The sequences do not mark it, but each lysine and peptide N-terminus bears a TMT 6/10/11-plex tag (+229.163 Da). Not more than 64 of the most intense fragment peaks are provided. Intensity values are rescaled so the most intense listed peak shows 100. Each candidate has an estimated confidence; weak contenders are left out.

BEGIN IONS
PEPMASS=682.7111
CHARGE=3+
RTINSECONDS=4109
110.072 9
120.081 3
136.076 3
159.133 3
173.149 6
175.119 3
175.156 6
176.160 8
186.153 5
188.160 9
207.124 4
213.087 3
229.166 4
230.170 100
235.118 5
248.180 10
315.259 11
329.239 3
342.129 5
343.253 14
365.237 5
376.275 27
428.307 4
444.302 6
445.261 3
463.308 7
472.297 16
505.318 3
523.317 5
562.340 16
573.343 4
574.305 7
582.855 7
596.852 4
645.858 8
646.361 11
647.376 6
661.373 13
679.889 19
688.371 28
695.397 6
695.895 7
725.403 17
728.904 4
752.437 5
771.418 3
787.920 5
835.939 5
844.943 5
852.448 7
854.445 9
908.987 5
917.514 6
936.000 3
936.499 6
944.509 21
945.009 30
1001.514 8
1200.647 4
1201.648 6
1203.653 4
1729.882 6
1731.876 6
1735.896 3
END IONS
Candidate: LETDKFEYGEK - 99%
Elemental formula: C85[13C]12H151N16[15N]3O28
Precursor error: -8.5 ppm
Backbone bonds with an ion: 10 of 10
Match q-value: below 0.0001
Observed mass: 2045.111 Da
Peak assignments: y1 = 376.28, y2 = 505.32, y3 = 562.34, y4 = 725.40, y5 = 854.45, y6 = 1001.51, y7++ = 679.89, y9++ = 787.92, y10++ = 852.45, b1 = 343.25, b2 = 472.30, b3 = 573.34, b4 = 688.37, b5++ = 523.32, b6++ = 596.85, b7++ = 661.37, b9++ = 771.42, b10++ = 835.94, a1 = 315.26, a2 = 444.30, immonium F = 120.08, immonium Y = 136.08, tag ion = 230.17

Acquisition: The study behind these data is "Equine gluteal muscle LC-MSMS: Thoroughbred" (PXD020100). The sample derives from Equus caballus. The study asks which muscle proteins and pathways underlie susceptibility to recurrent exertional rhabdomyolysis in Thoroughbred racehorses. Gluteus medius biopsies from race-trained mares taken after exercise were compared between healthy controls and RER-susceptible horses (between episodes) by TMT-labelled quantitative proteomics; dantrolene-treated susceptible horses were studied by RNA-seq. The single deposited run is a merged TMT11 multiplex containing all samples. Proteins were proteolysed with trypsin. The spectra were recorded on Q Exactive HF.